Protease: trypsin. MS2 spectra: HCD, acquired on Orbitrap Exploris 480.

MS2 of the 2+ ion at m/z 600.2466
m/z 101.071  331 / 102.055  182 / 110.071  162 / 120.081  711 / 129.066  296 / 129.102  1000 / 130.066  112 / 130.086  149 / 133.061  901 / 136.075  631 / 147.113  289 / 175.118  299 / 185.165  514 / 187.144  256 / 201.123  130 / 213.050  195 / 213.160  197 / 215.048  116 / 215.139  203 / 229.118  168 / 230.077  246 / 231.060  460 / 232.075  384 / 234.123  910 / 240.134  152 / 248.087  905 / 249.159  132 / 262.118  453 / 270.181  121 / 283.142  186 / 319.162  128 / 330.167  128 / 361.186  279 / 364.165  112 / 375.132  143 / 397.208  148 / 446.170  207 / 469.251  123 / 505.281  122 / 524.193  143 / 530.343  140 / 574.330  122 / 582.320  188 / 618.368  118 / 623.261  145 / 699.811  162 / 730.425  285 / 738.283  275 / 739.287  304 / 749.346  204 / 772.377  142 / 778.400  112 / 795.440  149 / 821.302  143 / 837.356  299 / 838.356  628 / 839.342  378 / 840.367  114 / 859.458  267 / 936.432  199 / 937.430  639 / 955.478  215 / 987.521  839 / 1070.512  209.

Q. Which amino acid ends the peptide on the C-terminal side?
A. Asparagine [N].

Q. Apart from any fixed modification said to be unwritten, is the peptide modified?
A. Yes, it is modified: carbamidomethylation on C2.

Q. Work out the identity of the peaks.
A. {"248.09": "y2", "133.06": "y1", "136.08": "imm Y", "231.06": "y2-17", "232.08": "b2", "738.28": "b6", "230.08": "y2-18", "446.17": "b4", "102.06": "imm E", "375.13": "internal-C(cam)VD", "330.17": "internal-TID"}

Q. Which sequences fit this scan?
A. AC(cam)VDYETIDN
Chance of being right: 99%
Likely co-fragmented peptide: VLGAEGVQIGTR, charge 2, m/z 600.34; its peaks: y1 175.12, b2 213.16, b3 270.18, y5 574.33, y7 730.43, y8 859.46, y10 987.52